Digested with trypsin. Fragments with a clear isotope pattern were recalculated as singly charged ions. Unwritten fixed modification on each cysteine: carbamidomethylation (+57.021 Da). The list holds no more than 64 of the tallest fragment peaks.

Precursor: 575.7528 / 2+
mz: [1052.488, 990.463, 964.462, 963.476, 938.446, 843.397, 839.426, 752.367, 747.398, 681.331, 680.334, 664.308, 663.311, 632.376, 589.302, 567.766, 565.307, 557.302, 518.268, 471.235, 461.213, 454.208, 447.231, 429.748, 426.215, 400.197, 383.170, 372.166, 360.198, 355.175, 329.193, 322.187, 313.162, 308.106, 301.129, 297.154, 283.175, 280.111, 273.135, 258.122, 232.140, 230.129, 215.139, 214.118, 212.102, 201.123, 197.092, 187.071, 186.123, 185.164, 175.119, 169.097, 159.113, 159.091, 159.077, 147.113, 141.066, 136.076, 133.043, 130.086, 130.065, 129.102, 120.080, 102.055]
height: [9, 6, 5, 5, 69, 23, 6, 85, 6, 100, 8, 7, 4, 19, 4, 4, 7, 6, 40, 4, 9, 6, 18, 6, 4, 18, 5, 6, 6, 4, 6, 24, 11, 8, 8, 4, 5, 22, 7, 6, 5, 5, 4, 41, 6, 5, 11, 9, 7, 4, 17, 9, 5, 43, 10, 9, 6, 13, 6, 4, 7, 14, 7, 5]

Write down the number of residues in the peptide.
8 amino acid residues.

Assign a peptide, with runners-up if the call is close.
CFYDKDFR - 99%

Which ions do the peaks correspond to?
120.080 F immonium, 133.043 a1, 136.076 Y immonium, 175.119 y1, 280.111 a2, 308.106 b2, 322.187 y2, 565.307 y4, 663.311 y5-NH3, 680.334 y5, 843.397 y6, 990.463 y7

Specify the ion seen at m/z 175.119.
The peak at m/z 175.119 is y1: the last residue (R), charge 1+.

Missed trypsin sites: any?
Missed after K5; count 1.

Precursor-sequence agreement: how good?
The calculated m/z is 575.7529, so the error is -0.2 ppm.